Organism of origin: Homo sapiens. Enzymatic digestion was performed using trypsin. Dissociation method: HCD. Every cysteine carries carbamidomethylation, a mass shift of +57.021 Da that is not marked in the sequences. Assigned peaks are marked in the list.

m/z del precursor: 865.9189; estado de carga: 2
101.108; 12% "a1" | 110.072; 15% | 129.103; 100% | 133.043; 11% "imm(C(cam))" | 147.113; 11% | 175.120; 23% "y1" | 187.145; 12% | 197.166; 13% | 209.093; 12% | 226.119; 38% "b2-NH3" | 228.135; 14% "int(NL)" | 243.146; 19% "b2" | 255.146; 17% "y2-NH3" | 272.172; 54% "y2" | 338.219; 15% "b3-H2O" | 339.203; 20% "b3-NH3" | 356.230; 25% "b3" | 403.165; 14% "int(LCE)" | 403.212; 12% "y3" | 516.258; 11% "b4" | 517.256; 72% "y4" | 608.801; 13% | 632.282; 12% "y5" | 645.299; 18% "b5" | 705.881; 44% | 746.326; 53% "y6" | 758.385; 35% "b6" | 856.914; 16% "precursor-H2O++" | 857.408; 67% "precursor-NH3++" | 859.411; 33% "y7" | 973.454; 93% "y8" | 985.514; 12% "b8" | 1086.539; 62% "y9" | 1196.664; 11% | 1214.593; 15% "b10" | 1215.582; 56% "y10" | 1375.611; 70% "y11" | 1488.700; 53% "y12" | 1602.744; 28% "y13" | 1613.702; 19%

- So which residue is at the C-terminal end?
  Arginine (R)

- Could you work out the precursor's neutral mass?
  Multiplying (m/z − 1.00728) by 2 gives a neutral mass of 1729.823 Da.

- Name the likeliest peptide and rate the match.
  1) KNLCEININDNMPR, 99%

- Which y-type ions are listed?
  y1, y2, y3, y4, y5, y6, y7, y8, y9, y10, y11, y12 and y13.

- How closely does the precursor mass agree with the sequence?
  Calculated m/z 865.9193 implies an error of -0.4 ppm.